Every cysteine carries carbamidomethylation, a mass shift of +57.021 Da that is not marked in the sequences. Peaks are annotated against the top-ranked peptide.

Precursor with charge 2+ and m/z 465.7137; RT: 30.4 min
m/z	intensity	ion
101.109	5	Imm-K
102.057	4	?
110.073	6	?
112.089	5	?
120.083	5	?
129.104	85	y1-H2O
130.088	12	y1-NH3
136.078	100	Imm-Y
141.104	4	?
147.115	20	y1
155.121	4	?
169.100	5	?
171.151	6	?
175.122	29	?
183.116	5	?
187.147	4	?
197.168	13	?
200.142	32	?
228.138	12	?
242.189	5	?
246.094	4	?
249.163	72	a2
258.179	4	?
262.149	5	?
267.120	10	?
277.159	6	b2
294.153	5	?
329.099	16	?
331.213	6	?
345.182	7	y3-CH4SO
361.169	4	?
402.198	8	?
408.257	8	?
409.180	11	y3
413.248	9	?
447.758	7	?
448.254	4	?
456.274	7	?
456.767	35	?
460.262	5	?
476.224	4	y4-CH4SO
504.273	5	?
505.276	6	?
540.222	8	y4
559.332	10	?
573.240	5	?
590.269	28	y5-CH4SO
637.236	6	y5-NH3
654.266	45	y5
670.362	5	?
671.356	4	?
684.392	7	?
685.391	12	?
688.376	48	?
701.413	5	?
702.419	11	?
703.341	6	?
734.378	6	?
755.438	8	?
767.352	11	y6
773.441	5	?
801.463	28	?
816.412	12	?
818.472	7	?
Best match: YINMM[Oxidation]DK
Match probability: 0.95
Molecular formula: C39H63N9O13S2 | Theoretical neutral mass: 929.3987 Da | Error: +15.2 ppm | Neutral mass: 929.413 Da | Order not shown by the fragments: M5-D6

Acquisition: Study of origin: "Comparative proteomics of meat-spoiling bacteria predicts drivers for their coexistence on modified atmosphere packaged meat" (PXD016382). Recorded for this sample: material: bacterial cells; medium: meat simulation medium; time: exponential growth phase. Proteins were subjected to digestion with trypsin. Run on Q Exactive HF-X, fragmented with HCD.